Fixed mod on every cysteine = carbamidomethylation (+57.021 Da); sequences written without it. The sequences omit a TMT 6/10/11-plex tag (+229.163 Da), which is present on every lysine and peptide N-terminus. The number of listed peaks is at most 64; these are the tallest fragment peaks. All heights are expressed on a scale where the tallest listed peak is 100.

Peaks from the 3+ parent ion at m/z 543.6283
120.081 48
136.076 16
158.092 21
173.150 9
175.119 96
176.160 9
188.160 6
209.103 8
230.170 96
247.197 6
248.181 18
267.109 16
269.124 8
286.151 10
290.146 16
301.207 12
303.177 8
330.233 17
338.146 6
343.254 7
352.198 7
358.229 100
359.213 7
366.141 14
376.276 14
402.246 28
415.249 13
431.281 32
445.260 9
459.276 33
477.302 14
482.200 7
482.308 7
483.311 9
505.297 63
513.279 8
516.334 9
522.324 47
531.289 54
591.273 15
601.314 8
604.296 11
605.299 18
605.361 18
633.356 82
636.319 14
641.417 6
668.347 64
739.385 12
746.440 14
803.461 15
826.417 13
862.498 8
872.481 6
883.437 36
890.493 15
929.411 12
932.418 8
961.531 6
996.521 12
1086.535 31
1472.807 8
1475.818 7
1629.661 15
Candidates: {"QFQLGSAHEVQR": 0.99}
Chemical formula: C68[13C]4H114N21[15N]O21
Monoisotopic mass: 1627.8633 Da
Matched intensity: 66%
Backbone bonds with an ion: 11 of 11
Neutral mass: 1627.863 Da
Peak identities:
120.08	imm(F)
158.09	y1-NH3
175.12	y1
209.10	int. AH
230.17	whole tag
267.11	int. HE
286.15	y2-NH3
303.18	y2
330.23	a1
338.15	int. AHE
358.23	b1
402.25	y3
477.30	a2
505.30	b2
513.28	y4-H2O
531.29	y4
605.36	a3
633.36	b3
668.35	y5
739.39	y6
746.44	b4
803.46	b5
826.42	y7
862.50	a6
872.48	b6-H2O
883.44	y8
890.49	b6
961.53	b7
996.52	y9

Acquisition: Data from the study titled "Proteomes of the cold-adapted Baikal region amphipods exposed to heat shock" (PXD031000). Sample details: organism: Eulimnogammarus cyaneus; material: whole body; mixed conditions: heat shock (24.6 °C, 24 h), control 6 °C before and after exposition, pooled reference. Proteins were digested with trypsin. MS/MS acquired on Q Exactive. Charge deconvolution was applied to those fragments whose charge was readable.